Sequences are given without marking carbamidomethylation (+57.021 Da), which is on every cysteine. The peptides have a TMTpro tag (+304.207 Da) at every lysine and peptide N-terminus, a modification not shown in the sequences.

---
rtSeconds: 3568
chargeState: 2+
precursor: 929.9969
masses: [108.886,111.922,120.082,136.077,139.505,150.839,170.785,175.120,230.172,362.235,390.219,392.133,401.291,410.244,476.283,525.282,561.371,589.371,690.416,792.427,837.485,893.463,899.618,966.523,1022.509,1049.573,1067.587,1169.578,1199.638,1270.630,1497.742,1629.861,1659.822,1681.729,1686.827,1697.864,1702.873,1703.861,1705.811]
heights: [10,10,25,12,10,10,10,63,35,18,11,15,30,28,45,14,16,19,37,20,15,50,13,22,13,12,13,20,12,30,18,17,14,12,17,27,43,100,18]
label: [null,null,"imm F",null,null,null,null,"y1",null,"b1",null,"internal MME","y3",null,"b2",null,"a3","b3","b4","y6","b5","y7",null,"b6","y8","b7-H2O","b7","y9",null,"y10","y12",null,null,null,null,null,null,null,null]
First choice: GNITFETMMEILR
Match confidence: confident, 99%
Modifications: only the fixed ones
Chemical formula: C75[13C]7H136N18[15N]2O24S2
Backbone bonds with an ion: 9 of 12
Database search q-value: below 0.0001
Protein match: Secernin-3 (Scrn3, Q3TMH2)
Organism: Mus musculus
Order not shown by the fragments: M8-E10

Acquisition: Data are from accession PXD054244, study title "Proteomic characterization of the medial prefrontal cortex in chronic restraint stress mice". Derived from Mus musculus. The sample was digested using trypsin. The spectra were recorded on Orbitrap Fusion Lumos.